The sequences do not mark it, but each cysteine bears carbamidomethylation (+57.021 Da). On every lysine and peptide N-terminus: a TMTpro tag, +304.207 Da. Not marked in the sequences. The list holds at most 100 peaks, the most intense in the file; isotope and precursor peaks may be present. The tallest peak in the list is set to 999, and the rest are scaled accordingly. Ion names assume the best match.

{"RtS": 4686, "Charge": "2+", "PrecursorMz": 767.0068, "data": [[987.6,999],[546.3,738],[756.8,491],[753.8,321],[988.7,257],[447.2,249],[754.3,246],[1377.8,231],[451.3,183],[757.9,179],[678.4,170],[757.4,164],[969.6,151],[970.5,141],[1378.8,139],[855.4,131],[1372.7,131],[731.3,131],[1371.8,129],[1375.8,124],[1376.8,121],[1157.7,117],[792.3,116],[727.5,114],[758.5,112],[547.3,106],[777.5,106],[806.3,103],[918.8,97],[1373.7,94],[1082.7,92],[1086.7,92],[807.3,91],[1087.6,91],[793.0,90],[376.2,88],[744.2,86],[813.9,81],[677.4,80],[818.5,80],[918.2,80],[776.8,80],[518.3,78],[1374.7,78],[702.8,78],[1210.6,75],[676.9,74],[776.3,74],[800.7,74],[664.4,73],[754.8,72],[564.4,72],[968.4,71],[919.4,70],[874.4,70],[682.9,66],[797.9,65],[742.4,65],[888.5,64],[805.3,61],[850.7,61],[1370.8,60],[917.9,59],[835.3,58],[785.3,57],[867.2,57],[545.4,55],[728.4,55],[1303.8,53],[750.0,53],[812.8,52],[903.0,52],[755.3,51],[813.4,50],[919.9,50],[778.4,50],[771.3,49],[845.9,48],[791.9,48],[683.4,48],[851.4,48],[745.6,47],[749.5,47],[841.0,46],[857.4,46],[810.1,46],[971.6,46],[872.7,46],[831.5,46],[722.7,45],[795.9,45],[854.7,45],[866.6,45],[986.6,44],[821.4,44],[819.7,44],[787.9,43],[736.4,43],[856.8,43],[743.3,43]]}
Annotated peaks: 376.2 = b1, 447.2 = b2, 451.3 = y1, 518.3 = a3, 546.3 = b3, 564.4 = y2, 678.4 = y3, 777.5 = y4, 778.4 = y4 isotope, 855.4 = b6, 969.6 = b7, 987.6 = y6, 988.7 = y6 isotope, 1082.7 = b8, 1086.7 = y7, 1157.7 = y8
Best candidate: AAVPIVNLK, probability 0.99
Molecular formula: C59[13C]14H127N13[15N]4O17
Mass error: +2.8 ppm
Intensity explained: 33%
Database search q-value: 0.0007
Residues the ladder does not order: P4-I5

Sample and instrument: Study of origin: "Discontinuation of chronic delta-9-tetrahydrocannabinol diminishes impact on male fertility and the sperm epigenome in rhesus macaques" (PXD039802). The sample under study is from Macaca mulatta. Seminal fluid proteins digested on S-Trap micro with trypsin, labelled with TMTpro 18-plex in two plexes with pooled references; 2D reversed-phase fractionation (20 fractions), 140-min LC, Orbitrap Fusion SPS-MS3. Recorded for this sample: run type: fraction series; material: seminal fluid; mixed conditions: pre-THC, moderate THC, heavy THC and post-discontinuation samples plus pooled reference. The digesting enzyme was trypsin. The experiment used Orbitrap Fusion as its mass spectrometer. The fragment scans are low resolution (about ±0.5 m/z).